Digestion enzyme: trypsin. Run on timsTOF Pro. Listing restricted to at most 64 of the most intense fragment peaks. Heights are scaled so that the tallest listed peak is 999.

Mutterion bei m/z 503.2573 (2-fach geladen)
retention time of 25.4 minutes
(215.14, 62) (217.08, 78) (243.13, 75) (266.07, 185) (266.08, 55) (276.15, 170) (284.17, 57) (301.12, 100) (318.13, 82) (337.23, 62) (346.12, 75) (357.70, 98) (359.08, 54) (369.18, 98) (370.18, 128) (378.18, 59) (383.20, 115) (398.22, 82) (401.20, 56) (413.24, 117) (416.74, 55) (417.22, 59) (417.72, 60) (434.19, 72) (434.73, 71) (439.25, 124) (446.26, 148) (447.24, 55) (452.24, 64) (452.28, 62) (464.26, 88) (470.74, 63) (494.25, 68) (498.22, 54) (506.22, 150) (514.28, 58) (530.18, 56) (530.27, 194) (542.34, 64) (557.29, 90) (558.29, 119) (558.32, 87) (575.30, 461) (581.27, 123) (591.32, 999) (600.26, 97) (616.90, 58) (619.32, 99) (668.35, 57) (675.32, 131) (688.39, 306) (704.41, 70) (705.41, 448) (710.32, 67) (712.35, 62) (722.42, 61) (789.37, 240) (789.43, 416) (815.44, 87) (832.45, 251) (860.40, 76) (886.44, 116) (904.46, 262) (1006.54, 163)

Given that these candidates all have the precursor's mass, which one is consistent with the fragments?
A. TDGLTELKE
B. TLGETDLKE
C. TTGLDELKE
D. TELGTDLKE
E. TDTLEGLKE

Candidate E. Per candidate, the matched b and y ions number 5 for A, 4 for B, 2 for C, 3 for D and 8 for E.

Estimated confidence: almost certain
Identified fragments: y2 (276.15), y4 (446.26), y5 (575.30), y6 (688.39), y7 (789.43), y8 (904.46), b2 (217.08), b3 (318.13), y5-H2O (557.29), y8-H2O (886.44), b7-H2O (712.35), p-H2O^2+ (494.25), internal-LEGL (413.24)